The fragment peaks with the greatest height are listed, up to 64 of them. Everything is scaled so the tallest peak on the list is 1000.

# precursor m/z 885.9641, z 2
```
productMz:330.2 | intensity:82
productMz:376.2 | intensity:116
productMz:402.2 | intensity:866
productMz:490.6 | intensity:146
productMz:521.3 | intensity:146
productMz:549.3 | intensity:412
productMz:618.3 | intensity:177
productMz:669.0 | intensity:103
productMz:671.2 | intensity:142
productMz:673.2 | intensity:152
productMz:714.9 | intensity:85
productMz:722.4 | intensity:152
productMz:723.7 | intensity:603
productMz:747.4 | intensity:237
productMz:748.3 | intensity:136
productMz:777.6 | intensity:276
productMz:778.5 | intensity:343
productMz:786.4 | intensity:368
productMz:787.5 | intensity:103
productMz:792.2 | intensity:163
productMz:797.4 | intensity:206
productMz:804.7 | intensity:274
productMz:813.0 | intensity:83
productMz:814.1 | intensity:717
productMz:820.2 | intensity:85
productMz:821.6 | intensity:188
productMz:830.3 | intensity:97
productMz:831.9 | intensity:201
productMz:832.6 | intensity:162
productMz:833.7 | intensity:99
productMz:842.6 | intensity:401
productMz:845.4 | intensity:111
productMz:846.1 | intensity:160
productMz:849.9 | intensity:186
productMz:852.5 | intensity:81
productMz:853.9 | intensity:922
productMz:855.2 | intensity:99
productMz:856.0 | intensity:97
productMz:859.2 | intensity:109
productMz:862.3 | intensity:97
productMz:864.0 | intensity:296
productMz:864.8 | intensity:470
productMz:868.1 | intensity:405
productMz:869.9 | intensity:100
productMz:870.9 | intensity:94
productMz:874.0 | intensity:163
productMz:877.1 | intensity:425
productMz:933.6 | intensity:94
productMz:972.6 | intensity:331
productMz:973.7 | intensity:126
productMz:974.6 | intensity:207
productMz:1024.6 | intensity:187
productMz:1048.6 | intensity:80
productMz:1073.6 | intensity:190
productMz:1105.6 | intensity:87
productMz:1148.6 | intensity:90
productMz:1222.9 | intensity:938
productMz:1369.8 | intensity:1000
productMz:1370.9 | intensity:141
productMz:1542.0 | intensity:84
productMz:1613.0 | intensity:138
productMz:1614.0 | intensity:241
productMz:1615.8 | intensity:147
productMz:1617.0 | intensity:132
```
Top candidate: [TMT6plex]-GDFPTGK[Acetyl]SSFSITR (0.99)
Mods: a TMT 6/10/11-plex tag on the N-terminus and acetylation on K7
Molecular formula: C76[13C]4H124N19[15N]O25
Calculated monoisotopic mass: 1769.9151 Da
From protein: Thyroid hormone receptor-associated protein 3 (THRAP3, Q9Y2W1)
Position in protein: 552-565
Neutral mass: 1769.914 Da
Fragment matches:
402.2	b2
521.3	a3
549.3	b3
618.3	a4
747.4	b5
748.3	b5 isotope
786.4	b6-H2O
787.5	b6-H2O isotope
797.4	y7
804.7	b6
877.1	precursor-H2O²⁺
974.6	b7
1024.6	y9
1148.6	b9
1222.9	y11
1369.8	y12
1370.9	y12 isotope

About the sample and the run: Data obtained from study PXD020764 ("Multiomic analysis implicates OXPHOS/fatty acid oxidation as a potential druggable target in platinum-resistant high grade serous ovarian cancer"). Sampled organism(s): Homo sapiens. Paired high grade serous ovarian cancer cell lines taken from three patients before and after acquiring platinum resistance were treated with carboplatin (8 and 24 hours) or vehicle, in biological triplicate, and profiled by multiomics to find pathways linked to resistance. These runs are the acetylome of the cell lines, multiplexed as six TMT-10plex groups, each with a pooled bridge channel. Sample details: material: cells; health: high grade serous ovarian cancer; extract: acetyl-lysine peptide enrichment (acetylome); multiplexed conditions: cell line pairs (platinum-sensitive and resistant), carboplatin 8 h, 24 h or vehicle, plus bridge channel. The protease used was trypsin. Note that the data were acquired on Orbitrap Fusion with CID fragmentation. The fragment scans are low resolution (about ±0.5 m/z).